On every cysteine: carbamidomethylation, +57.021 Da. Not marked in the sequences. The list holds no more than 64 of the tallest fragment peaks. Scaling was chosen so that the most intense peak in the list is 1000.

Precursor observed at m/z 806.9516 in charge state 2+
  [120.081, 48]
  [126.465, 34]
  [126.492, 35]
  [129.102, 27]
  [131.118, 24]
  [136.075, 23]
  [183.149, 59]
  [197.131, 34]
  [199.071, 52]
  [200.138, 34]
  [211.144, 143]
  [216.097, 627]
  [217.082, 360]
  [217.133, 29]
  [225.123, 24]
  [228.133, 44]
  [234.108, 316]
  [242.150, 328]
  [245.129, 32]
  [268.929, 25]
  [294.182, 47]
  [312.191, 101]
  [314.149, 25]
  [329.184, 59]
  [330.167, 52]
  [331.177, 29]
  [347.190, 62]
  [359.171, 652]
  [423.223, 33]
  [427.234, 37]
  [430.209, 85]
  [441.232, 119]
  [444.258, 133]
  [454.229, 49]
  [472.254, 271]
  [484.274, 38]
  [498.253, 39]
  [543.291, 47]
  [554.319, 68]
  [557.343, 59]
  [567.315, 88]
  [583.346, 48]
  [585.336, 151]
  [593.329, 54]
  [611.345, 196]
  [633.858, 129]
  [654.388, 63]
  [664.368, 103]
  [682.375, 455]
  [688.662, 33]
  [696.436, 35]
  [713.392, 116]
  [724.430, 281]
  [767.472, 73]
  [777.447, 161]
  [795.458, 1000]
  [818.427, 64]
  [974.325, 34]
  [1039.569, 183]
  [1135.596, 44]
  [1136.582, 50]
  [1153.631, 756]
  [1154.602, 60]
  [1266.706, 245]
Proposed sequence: LPITEGLAPFNILQS (good, 95%)
Modifications: none
Theoretical neutral mass: 1611.8872 Da
Precursor mass error: +0.9 ppm
Bond coverage: 9 of 14
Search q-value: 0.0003
Protein: Dipeptidyl-peptidase V (SMACR_04565, A0A8S9A5Q7)
Protein's organism: Sordaria macrospora
Order taken from the database: L1-P2, I3-E5, P9-F10, Q14-S15
Ion assignments:
- 120.081: F immonium
- 183.149: a2
- 200.138: int(NI-CO)
- 211.144: b2
- 216.097: y2-H2O
- 217.082: y2-NH3
- 217.133: int(PF-CO)
- 228.133: int(NI)
- 234.108: y2
- 242.150: int(LQ)
- 245.129: int(PF)
- 294.182: int(PIT-H2O)
- 312.191: int(PIT)
- 329.184: y3-H2O
- 330.167: y3-NH3
- 347.190: y3
- 359.171: int(PFN)
- 430.209: int(APFN)
- 441.232: int(PITE)
- 472.254: int(PFNI)
- 498.253: int(PITEG)
- 554.319: b5
- 583.346: a6
- 585.336: int(PFNIL)
- 593.329: b6-H2O
- 611.345: b6
- 724.430: b7
- 777.447: b8-H2O
- 795.458: b8
- 818.427: y7
- 1039.569: b10
- 1135.596: b11-H2O
- 1136.582: b11-NH3
- 1153.631: b11
- 1266.706: b12

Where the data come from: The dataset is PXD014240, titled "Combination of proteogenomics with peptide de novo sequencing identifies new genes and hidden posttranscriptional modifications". Organism of origin: Sordaria macrospora. Sample details: strain: R19027 (wild type); genotype: wild type; genome: PRJNA391581; material: mycelium; time: 7 days; medium: BMM liquid medium; method: trypsin digestion, pH 8. Proteins were proteolysed with trypsin.